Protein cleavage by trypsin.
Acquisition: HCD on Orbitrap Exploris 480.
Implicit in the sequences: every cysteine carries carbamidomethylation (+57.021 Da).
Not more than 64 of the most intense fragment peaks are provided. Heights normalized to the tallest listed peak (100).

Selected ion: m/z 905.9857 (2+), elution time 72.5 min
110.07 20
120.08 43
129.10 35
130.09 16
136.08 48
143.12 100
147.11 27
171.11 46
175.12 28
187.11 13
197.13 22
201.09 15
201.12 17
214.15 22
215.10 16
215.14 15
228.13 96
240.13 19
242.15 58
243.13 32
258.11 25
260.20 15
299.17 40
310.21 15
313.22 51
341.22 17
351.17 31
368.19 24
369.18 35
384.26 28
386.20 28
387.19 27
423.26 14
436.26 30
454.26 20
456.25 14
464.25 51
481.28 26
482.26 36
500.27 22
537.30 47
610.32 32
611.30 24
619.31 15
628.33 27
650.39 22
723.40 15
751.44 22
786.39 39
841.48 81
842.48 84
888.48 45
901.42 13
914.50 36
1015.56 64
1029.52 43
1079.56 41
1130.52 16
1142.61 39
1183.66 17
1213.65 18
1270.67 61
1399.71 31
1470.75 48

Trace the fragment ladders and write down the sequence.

The neutral mass of the precursor (m/z 905.9857, 2+) is 1809.957 Da.

The y-ion series, read from the C-terminus, with a start of 19.018 (water plus a proton):
y1 147.11: +128.09 = K
y2 260.20: +113.09 = L/I
y3 423.26: +163.06 = Y
y4 537.30: +114.04 = N
y5 650.39: +113.09 = L/I
y6 751.44: +101.05 = T
y7 914.50: +163.06 = Y
y8 1029.52: +115.02 = D
y9 1142.61: +113.09 = L/I
y10 1213.65: +71.04 = A
y11 1270.67: +57.02 = G
y12 1399.71: +129.04 = E
y13 1470.75: +71.04 = A
Subtracting the last y ion from MH+: 340.21 = unidentified residues

b series, N-terminal end first, starting from the mass of a proton (1.007):
b2 171.11: +170.10 = perhaps A + V, or G + L/I (order unknown)
b3 228.13: +57.02 = G
b4 341.22: +113.09 = L/I

The steps fix <170.10>GLAEGALDYTLNYLK, where a mass stands for residues that they leave open. L is written for L/I.

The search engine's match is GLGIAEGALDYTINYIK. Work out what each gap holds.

GL weighs 170.106, for the gap of 170.10.
Calculated mass 1809.951 Da; observed 1809.957 Da.

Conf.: near certain, 99%
Assigned peaks: [(129.10, "y1-H2O"), (130.09, "y1-NH3"), (136.08, "immonium Y"), (143.12, "a2"), (147.11, "y1"), (171.11, "b2"), (228.13, "b3"), (242.15, "internal GIA"), (258.11, "internal AEG"), (260.20, "y2"), (313.22, "a4"), (341.22, "b4"), (423.26, "y3"), (537.30, "y4"), (650.39, "y5"), (751.44, "y6"), (914.50, "y7"), (1029.52, "y8"), (1142.61, "y9"), (1213.65, "y10"), (1270.67, "y11"), (1399.71, "y12"), (1470.75, "y13")]